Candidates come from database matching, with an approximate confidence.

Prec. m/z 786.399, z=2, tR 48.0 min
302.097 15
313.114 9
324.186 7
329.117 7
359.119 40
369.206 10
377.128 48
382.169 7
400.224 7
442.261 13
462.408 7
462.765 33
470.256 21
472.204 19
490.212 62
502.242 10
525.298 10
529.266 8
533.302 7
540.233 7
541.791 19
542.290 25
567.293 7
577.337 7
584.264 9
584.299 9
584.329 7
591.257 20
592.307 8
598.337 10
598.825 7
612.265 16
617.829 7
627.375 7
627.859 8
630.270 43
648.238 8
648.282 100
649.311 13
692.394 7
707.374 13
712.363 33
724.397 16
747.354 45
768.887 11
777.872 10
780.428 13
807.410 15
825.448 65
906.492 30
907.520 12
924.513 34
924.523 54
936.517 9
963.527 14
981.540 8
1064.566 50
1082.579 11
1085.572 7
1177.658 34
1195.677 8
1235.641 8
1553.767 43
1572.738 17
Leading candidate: TPSLANQLVGTLGDGE
Confidence: high, 99%
Modifications: none; Theoretical neutral mass: 1570.7839 Da; Bonds covered: 8 of 15; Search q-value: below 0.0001; Observed mass: 1570.783 Da
Annotation: y3-H2O at 302.097 | y4-H2O at 359.119 | y4 at 377.128 | b5 at 470.256 | y5-H2O at 472.204 | y5 at 490.212 | b6 at 584.299 | y6 at 591.257 | y7-H2O at 630.270 | y7 at 648.282 | b7 at 712.363 | y8 at 747.354 | p-NH3²⁺ at 777.872 | b8 at 825.448 | b9-H2O at 906.492 | b9 at 924.513 | b10-H2O at 963.527 | b10 at 981.540 | b11-H2O at 1064.566 | b11 at 1082.579 | b12-H2O at 1177.658 | b12 at 1195.677 | b13-NH3 at 1235.641

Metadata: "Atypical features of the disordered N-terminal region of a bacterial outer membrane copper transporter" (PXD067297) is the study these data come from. In terms of species, the sample is from Caulobacter vibrioides NA1000. Peptides were generated by digestion with trypsin. Acquisition instrument: timsTOF Pro.